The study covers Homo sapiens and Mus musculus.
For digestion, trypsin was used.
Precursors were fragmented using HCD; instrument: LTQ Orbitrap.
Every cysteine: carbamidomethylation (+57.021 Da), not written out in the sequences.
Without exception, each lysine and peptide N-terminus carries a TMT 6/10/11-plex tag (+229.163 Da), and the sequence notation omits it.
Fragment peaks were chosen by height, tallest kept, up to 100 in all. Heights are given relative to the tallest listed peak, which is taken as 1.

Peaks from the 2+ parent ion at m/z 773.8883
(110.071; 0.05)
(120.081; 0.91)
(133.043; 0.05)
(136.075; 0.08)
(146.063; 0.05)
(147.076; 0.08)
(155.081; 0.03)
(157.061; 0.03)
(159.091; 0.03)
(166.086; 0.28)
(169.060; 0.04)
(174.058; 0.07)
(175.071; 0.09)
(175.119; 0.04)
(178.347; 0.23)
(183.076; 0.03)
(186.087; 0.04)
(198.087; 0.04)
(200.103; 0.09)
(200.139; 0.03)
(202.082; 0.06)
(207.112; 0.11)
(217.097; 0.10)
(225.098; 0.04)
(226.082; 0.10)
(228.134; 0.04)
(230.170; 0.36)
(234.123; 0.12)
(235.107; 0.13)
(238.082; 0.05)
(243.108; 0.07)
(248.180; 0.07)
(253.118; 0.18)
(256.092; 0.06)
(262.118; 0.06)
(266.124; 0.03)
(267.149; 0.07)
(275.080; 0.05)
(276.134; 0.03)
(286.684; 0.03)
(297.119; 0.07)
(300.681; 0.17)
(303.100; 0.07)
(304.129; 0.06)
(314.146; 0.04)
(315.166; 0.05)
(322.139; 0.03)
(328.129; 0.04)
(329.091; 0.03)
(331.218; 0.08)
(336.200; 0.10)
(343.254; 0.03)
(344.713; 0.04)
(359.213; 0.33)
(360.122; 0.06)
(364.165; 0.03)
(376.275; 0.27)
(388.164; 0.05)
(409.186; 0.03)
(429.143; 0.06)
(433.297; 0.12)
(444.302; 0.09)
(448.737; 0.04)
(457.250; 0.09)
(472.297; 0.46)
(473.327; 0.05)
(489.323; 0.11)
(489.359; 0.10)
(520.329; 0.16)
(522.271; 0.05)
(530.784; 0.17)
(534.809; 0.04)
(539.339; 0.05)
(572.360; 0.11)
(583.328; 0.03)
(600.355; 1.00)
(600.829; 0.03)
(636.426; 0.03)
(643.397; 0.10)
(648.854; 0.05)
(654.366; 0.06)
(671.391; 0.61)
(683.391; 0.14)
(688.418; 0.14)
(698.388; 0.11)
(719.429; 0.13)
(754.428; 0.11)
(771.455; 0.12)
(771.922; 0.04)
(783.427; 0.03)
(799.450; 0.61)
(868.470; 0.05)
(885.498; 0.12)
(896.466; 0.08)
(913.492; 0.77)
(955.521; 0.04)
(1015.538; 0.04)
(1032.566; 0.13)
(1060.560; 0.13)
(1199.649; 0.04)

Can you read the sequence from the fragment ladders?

The precursor at m/z 773.8883 with charge 2+ has a neutral mass of 1545.762 Da.

b-ion series, N-terminus onward, starting at 1.007 (a proton):
b1 359.213: +358.206 = E with the terminal +229.16
b2 472.297: +113.084 = L/I
b3 600.355: +128.058 = Q
b4 671.391: +71.036 = A
b5 799.450: +128.059 = Q
b6 913.492: +114.042 = N
b7 1060.560: +147.068 = F
Going from the last b ion to the whole peptide (MH+ minus water): 468.20 = a gap, left open

Combined: ELQAQNF[gap 468.20]. These steps give only the mass of each gap. Mass does not tell L from I, so L stands for either.

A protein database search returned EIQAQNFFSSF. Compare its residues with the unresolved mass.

468.20: FSSF, 468.201 by calculation
Its calculated mass is 1545.767 Da, and the precursor gives 1545.762.

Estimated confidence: 0.99
Peak labels: 600.36 [b3], 120.08 [imm(F)], 913.49 [b6], 671.39 [b4], 799.45 [b5], 472.30 [b2], 230.17 [whole tag], 359.21 [b1], 166.09 [y1], 253.12 [y2], 1032.57 [a7], 235.11 [y2-H2O], 1060.56 [b7], 234.12 [internal NF-CO], 885.50 [a6], 771.46 [a5], 572.36 [a3], 643.40 [a4], 200.10 [internal QA], 175.07 [internal SS], 444.30 [a2], 331.22 [a1], 896.47 [b6-NH3], 147.08 [internal SS-CO], 243.11 [internal QN], 262.12 [internal NF], 654.37 [b4-NH3], 314.15 [internal AQN], 322.14 [y3-H2O], 409.19 [internal NFF], 157.06 [internal SS-H2O], 583.33 [b3-NH3]